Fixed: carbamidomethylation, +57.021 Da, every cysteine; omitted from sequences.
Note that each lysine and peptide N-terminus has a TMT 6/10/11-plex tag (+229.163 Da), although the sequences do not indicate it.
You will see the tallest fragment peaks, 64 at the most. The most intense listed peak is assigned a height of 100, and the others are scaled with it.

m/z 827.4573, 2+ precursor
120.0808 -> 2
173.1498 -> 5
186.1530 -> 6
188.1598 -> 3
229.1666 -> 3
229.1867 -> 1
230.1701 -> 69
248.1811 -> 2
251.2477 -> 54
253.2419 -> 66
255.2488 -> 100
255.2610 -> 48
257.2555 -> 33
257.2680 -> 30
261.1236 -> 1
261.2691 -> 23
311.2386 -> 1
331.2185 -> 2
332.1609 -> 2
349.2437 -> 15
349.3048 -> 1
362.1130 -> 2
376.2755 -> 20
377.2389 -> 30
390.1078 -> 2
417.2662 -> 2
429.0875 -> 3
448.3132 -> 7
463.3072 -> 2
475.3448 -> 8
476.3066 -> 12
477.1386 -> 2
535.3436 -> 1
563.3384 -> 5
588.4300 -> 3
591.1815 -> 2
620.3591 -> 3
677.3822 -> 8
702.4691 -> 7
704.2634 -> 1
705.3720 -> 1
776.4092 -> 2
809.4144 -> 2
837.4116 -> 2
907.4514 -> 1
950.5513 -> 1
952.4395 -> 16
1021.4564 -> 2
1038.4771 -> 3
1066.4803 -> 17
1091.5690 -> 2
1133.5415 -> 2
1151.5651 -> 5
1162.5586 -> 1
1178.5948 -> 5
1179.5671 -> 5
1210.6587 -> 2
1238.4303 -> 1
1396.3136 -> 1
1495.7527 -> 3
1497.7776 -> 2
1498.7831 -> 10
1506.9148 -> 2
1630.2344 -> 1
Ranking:
  FVSGGCDNLVK	99%
Precursor error: +2.3 ppm | Matched intensity: 36%
Peaks accounted for: 120.0808 immonium F, 230.1701 tag ion, 349.2437 a1, 362.1130 int SGGC, 376.2755 y1, 377.2389 b1, 390.1078 int CDN, 448.3132 a2, 475.3448 y2, 476.3066 b2, 535.3436 a3, 563.3384 b3, 588.4300 y3, 620.3591 b4, 677.3822 b5, 702.4691 y4, 809.4144 a6, 837.4116 b6, 952.4395 b7, 1066.4803 b8, 1091.5690 y8, 1151.5651 a9, 1178.5948 y9, 1179.5671 b9
Likely co-fragmented peptide: TNPYAMATISK, charge 2, m/z 827.97; its peaks: 463.3072 y2, 705.3720 b4, 776.4092 b5, 907.4514 b6, 950.5513 y7

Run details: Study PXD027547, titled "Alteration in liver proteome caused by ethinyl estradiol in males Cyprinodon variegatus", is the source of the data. Derived from Cyprinodon variegatus. Experimental condition: run type: fraction series; material: liver; sex: male; TMT mix: 5 ethinyl estradiol 100 ng/L pools and 5 solvent control (DMSO) pools; time: 7 days exposure. Proteins were digested with trypsin. MS instrument: LTQ Orbitrap Elite.